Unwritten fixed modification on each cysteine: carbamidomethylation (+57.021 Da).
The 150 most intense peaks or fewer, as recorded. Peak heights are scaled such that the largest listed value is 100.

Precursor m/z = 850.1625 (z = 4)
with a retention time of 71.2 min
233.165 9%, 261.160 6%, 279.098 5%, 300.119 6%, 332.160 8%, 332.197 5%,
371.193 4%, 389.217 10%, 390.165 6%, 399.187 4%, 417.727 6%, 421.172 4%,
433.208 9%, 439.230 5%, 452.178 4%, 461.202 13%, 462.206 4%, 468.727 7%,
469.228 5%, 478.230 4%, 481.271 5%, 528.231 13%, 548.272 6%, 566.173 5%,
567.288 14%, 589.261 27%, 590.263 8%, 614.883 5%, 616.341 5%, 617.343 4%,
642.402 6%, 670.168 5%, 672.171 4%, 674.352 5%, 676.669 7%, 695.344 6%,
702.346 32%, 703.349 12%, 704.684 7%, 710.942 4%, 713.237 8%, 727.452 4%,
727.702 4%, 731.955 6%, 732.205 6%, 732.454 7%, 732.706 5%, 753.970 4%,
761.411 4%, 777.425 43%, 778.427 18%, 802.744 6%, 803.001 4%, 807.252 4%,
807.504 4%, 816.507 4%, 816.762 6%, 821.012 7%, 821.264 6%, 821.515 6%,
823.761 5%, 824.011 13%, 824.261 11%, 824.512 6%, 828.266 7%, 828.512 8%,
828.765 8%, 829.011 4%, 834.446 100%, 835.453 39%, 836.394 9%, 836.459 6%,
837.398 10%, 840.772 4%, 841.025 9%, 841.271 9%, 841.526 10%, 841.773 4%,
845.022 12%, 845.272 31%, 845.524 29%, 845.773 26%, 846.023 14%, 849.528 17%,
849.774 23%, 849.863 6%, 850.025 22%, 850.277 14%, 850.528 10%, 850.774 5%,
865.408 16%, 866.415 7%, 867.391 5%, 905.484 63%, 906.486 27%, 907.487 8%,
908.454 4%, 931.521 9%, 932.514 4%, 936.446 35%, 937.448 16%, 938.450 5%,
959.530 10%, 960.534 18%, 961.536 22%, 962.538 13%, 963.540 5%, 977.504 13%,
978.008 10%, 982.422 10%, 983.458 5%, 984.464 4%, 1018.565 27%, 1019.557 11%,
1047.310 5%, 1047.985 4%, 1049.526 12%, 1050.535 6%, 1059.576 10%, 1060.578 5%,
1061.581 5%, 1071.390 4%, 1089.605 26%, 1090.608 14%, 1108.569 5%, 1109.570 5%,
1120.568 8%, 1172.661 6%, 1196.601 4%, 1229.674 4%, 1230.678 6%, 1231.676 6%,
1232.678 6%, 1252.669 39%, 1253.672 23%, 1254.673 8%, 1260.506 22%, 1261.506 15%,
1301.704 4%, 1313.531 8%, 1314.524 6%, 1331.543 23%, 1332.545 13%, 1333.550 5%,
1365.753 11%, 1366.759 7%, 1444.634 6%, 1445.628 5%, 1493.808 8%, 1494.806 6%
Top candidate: IFASEFGDDYDAIPAYEQIYALAGPIQTYR, 99%
Modifications: none
Formula: C158H225N35O49
Error: +0.5 ppm
Matched intensity: 49%
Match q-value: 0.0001
Taxon: Synechocystis sp.
Precursor neutral mass: 3396.621 Da
Stretches of unproven order: I1-F2, S4-E5, G7-D8, Y10-D11, P14-E17, P25-I26, T28-R30
What each peak is: 439.230 y3; 567.288 y4; 777.425 y6; 389.217 y6++; 834.446 y7; 417.727 y7++; 905.484 y8; 1018.565 y9; 1089.605 y10; 1252.669 y11; 1365.753 y12; 1493.808 y13; 977.504 y17++; 261.160 b2; 332.197 b3; 548.272 b5; 695.344 b6; 867.391 b8; 982.422 b9; 1260.506 b11; 1331.543 b12; 1444.634 b13; 1313.531 b12-H2O; 233.165 a2; 279.098 int DY; 332.160 int PAY; 371.193 int EQI; 421.172 int YEQ; 461.202 int PAYE; 589.261 int PAYEQ; 702.346 int PAYEQI; 462.206 int PAYE iso1; 590.263 int PAYEQ iso1; 703.349 int PAYEQI iso1; 778.427 y6 iso1; 835.453 y7 iso1; 836.459 y7 iso2; 906.486 y8 iso1; 907.487 y8 iso2; 978.008 y17++ iso1; 1090.608 y10 iso1; 1253.672 y11 iso1; 1254.673 y11 iso2; 1261.506 b11 iso1; 1314.524 b12-H2O iso1; 1332.545 b12 iso1; 1333.550 b12 iso2; 1366.759 y12 iso1; 1445.628 b13 iso1; 1494.806 y13 iso1

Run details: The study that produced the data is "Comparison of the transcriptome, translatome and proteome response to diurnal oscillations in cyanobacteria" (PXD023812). The sample is from Synechocystis sp. PCC 6803 substr. GT-I. Conditions of this sample: strain: PCC 6803 substrain GT-I; material: cells; medium: BG-11; setting: turbidostat photobioreactor, artificial day-night light regime, 7% CO2. The digesting enzyme was trypsin. Peptides were fragmented with HCD and the spectra were recorded on Q Exactive HF.